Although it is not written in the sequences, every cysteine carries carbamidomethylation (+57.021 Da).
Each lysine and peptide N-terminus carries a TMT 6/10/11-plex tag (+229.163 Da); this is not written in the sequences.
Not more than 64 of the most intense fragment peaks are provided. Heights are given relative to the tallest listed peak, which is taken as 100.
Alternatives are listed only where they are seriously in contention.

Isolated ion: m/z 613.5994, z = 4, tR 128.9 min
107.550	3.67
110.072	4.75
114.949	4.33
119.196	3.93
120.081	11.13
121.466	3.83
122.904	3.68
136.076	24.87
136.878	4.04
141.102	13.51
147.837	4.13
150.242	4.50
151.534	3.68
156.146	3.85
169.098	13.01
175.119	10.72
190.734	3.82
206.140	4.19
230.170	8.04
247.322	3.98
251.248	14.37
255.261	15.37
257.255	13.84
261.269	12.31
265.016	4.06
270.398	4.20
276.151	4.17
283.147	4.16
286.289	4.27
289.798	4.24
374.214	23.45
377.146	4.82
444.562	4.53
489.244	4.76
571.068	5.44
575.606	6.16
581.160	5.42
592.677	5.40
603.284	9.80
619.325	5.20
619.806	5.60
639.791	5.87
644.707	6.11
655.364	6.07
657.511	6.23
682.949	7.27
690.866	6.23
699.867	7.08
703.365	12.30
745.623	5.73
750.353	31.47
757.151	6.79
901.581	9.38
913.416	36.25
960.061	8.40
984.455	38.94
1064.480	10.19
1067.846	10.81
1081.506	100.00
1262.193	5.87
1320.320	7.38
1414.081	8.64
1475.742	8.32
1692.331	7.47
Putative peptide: KVTNAVVTVPAYFNDAQR - 99%
Mods: only the fixed ones; Monoisotopic mass: 2450.3687 Da; Cleavages seen: 9 of 17; Neutral mass: 2450.368 Da; Residues the ladder does not order: K1-N4, A5-V9, A16-Q17
Fragment assignments:
* 175.119 = y_1 +R
* 374.214 = y_3 +AQ
* 489.244 = y_4 +D
* 603.284 = y_5 +N
* 750.353 = y_6 +F
* 913.416 = y_7 +Y
* 984.455 = y_8 +A
* 1081.506 = y_9 +P
* 901.581 = b_4
* 1064.480 = y_9-NH3
* 141.102 = internal PA-CO
* 169.098 = internal PA
* 377.146 = internal FND
* 120.081 = imm(F)
* 136.076 = imm(Y)
* 230.170 = tag ion

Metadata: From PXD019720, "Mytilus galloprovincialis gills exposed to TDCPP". Biological source: Mytilus galloprovincialis. Sample conditions: run type: fraction series; material: gills; mixed conditions: control, solvent control (acetone) and TDCPP 10 µg/L at 7 and 28 days; extract: high pH reversed-phase peptide fraction; fraction: fraction 7. The enzyme used for digestion was trypsin. Analysis was carried out on LTQ Orbitrap Elite.